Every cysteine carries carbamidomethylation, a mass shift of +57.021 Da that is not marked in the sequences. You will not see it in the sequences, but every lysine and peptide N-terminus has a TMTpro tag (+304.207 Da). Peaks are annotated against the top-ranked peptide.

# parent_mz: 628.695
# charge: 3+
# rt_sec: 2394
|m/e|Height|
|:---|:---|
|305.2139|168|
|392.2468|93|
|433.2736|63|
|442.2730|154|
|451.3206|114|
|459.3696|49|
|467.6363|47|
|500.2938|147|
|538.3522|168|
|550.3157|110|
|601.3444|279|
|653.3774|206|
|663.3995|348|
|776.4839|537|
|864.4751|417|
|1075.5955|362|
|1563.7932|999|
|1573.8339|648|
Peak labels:
- 451.3206: y1 +K
- 538.3522: y2 +S
- 653.3774: y3 +D
- 392.2468: b1 +S
- 550.3157: b3 +GT
- 663.3995: b4 +L
- 776.4839: b5 +L
- 1075.5955: b8 +PSD
- 305.2139: whole tag
Sequence: SGTLLPSDRDSK [99%]
Modified residues: only the fixed ones | Calculated monoisotopic mass: 1883.0609 Da | Intensity explained: 43% | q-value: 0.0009 | Protein match: Cell migration-inducing and hyaluronan-binding protein (CEMIP, Q8WUJ3) | Species: Homo sapiens

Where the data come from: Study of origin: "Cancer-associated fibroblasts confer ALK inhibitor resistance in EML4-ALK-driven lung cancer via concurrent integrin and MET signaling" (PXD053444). Sample: Homo sapiens. Sample conditions: run type: fraction series; extract: whole proteome (no phospho-enrichment); tmt channels: vehicle (DMSO) or ALK inhibitor (AL1), monoculture or coculture with fibroblasts, 4 replicates each; fraction: 15. The sample was digested using trypsin. Acquisition instrument: Q Exactive.